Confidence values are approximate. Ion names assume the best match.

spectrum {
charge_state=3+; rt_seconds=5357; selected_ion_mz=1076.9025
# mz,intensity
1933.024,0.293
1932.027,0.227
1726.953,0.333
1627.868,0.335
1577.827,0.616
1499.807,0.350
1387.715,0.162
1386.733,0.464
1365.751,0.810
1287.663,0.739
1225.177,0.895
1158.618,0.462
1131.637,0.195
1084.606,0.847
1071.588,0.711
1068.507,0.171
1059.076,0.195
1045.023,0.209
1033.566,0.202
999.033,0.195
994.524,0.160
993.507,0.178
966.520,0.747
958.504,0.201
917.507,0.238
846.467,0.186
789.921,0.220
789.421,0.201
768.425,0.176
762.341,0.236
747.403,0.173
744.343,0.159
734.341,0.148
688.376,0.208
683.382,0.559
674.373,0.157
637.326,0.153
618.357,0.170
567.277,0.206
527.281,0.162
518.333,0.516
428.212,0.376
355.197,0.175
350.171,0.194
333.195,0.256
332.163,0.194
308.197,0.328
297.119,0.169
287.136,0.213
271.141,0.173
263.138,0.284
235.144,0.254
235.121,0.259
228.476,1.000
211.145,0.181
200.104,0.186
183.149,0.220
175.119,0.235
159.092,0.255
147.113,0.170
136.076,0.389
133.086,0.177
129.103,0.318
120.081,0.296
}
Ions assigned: y1-18 = 129.103, Y immonium = 136.076, y1 = 147.113, W immonium = 159.092, int(PL-28) = 183.149, int(AQ) = 200.104, int(PL) = 211.145, int(PH) = 235.121, a2 = 235.144, b2 = 263.138, int(SAQ) = 287.136, int(PPL) = 308.197, b3-18 = 332.163, y2 = 333.195, b3 = 350.171, int(PGTV) = 355.197, int(PPLPL) = 518.333, int(PGTVPD) = 567.277, y5 = 618.357, y12-18^2 = 674.373, y12^2 = 683.382, y6 = 747.403, b8-18 = 762.341, y14^2 = 789.421, y14^2 isotope = 789.921, y7 = 846.467, y8 = 917.507, y18^2 = 966.520, y20^2 = 1071.588, y10 = 1131.637, y23^2 = 1225.177, y12 = 1365.751, y14 = 1577.827, y18 = 1932.027, y18 isotope = 1933.024
Top hit: VYSAQGSSPPLPLPGTVPDPHTLAVETALWK
Confidence: strong
Modified residues: none
Explained intensity: 57%
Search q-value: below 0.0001
Organism: Homo sapiens
Measured neutral mass: 3227.686 Da

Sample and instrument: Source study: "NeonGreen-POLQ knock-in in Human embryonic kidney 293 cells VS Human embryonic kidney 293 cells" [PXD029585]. The analysed material came from Homo sapiens. Proteins were cut into peptides with trypsin. The instrument in this experiment was Orbitrap Exploris 480; ions were fragmented by HCD.